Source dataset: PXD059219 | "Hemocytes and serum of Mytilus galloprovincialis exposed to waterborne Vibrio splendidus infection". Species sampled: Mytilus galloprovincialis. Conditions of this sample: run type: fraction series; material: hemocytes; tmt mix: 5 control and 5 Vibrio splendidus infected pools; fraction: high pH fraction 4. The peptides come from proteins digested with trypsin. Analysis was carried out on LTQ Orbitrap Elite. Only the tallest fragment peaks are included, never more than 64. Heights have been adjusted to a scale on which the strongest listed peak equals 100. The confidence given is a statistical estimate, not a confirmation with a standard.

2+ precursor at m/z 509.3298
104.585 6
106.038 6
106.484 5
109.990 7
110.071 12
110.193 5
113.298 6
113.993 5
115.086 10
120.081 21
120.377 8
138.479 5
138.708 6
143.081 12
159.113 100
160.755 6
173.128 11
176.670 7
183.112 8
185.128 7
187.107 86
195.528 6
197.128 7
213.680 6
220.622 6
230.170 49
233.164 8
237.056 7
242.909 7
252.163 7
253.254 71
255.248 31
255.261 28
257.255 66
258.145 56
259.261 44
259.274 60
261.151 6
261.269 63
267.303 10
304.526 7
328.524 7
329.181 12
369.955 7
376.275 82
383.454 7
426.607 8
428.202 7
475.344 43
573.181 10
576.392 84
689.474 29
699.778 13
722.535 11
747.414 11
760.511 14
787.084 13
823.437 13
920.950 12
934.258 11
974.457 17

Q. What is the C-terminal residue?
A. Residue: lysine (K).

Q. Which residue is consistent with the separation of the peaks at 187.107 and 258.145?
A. Gap 71.038: alanine (A), residue mass 71.037.

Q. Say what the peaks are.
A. 376.275 is y1 | 475.344 is y2 | 576.392 is y3 | 689.474 is y4 | 760.511 is y5 | 187.107 is b2 | 258.145 is b3 | 329.181 is b4 | 159.113 is a2 | 230.170 is intact tag

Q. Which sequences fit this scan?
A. SVAALTVK[TMT6plex] (confidence 0.99)

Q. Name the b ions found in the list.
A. b2, b3 and b4.